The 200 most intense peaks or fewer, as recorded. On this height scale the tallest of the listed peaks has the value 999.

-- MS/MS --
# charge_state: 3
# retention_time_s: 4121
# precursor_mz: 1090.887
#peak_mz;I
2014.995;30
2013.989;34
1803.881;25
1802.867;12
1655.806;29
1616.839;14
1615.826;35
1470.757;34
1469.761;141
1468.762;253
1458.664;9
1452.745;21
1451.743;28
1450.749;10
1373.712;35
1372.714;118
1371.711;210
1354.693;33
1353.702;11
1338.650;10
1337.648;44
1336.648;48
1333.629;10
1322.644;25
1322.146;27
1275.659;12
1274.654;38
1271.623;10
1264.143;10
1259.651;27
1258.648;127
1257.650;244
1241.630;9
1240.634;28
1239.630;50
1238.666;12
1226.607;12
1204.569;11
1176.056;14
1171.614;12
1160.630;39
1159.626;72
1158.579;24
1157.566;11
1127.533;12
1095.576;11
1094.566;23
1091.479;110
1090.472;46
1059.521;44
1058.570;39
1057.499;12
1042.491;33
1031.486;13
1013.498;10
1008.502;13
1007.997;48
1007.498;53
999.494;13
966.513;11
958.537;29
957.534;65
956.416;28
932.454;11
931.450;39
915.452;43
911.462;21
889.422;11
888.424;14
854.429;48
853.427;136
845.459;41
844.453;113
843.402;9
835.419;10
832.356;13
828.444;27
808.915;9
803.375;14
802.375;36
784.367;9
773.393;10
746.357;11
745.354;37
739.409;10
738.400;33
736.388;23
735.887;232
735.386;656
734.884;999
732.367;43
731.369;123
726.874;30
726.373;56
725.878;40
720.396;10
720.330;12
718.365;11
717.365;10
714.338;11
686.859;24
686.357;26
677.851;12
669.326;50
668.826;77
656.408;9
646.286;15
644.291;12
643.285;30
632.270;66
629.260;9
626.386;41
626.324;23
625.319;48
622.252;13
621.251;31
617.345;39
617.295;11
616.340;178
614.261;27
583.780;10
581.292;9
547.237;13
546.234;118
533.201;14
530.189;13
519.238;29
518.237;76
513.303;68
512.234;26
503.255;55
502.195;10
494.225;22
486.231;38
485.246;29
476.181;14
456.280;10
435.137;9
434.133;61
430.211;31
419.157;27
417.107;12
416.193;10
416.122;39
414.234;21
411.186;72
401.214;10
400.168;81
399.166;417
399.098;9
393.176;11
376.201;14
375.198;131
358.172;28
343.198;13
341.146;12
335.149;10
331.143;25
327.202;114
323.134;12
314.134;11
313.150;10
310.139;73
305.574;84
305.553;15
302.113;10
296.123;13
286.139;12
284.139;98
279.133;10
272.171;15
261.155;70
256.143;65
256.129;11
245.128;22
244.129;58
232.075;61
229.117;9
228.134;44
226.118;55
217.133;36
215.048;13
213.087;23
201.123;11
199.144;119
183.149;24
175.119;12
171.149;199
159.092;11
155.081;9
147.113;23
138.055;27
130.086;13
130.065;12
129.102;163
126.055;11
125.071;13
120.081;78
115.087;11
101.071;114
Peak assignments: 147.113 y1 +K; 261.155 y2 +N; 375.198 y3 +N; 503.255 y4 +Q; 616.340 y5 +L; 731.369 y6 +D; 844.453 y7 +L; 957.534 y8 +L; 1159.626 y10 +TT; 1274.654 y11 +D; 1371.711 y12 +P; 686.357 y12^2; 1468.762 y13 +P; 734.884 y13^2; 1615.826 y14 +F; 2013.989 y17 +PWD; 1007.498 y17^2; 199.144 b2 +VV; 327.202 b3 +Q; 430.211 b4 +C; 632.270 b6 +SD; 745.354 b7 +L; 802.375 b8 +G; 915.452 b9 +L; 1158.579 b11 +DK; 1257.650 b12 +V; 1354.693 b13 +P; 677.851 b13^2; 1655.806 b15 +WD; 1802.867 b16 +F; 129.102 y1-H2O; 130.086 y1-NH3; 244.129 y2-NH3; 358.172 y3-NH3; 485.246 y4-H2O; 486.231 y4-NH3; 714.338 y6-NH3; 1353.702 y12-H2O; 1450.749 y13-H2O; 1451.743 y13-NH3; 725.878 y13-H2O^2; 726.373 y13-NH3^2; 614.261 b6-H2O; 784.367 b8-H2O; 1239.630 b12-H2O; 171.149 a2; 201.123 DL-CO internal; 213.087 PD internal; 217.133 FP-CO internal; 228.134 VQ internal; 229.117 DL internal; 232.075 QC internal; 245.128 FP internal; 256.143 PW-CO internal; 284.139 PW internal; 286.139 DLG internal; 296.123 PDT-H2O internal; 302.113 WD internal; 310.139 PPD internal; 314.134 PDT internal; 331.143 VQC internal; 343.198 DKV internal; 399.166 PWD internal; 411.186 PPDT internal; 414.234 GLDK internal; 419.157 CSDL internal; 434.133 QCSD internal; 456.280 LDKV internal; 512.234 PPDTT internal; 546.234 PWDF internal; 625.319 PPDTTL internal; 643.285 PWDFP internal; 101.071 imm. Q; 120.081 imm. F; 159.092 imm. W; 376.201 y3 13C; 400.168 PWD internal 13C; 435.137 QCSD internal 13C; 547.237 PWDF internal 13C; 617.345 y5 13C; 626.324 PPDTTL internal 13C; 644.291 PWDFP internal 13C; 686.859 y12^2 13C; 726.874 y13-NH3^2 13C; 732.367 y6 13C; 735.386 y13^2 13C; 735.887 y13^2 13C2; 736.388 y13^2 13C3; 746.357 b7 13C; 803.375 b8 13C; 845.459 y7 13C; 958.537 y8 13C; 1007.997 y17^2 13C; 1008.502 y17^2 13C2; 1160.630 y10 13C; 1240.634 b12-H2O 13C; 1241.630 b12-H2O 13C2; 1258.648 b12 13C; 1259.651 b12 13C2; 1275.659 y11 13C; 1372.714 y12 13C; 1373.712 y12 13C2; 1452.745 y13-NH3 13C; 1469.761 y13 13C; 1470.757 y13 13C2; 1616.839 y14 13C; 1803.881 b16 13C; 2014.995 y17 13C
Putative IDs:
#1 VVQCSDLGLDKVPWDFPPDTTLLDLQNNK (prob. 99%)
Mods: none | Theoretical neutral mass: 3269.6278 Da | From protein: Decorin (Dcn, P28654) | Position in protein: 59-87 | Taxon: Mus musculus | Observed mass: 3269.639 Da | Order not fixed by the main ion series: S5-D6, D10-K11, W14-D15

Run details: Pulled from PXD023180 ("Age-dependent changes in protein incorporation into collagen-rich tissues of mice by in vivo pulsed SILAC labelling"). Species sampled: Mus musculus. Digestion was done with trypsin. The experiment used HCD for fragmentation.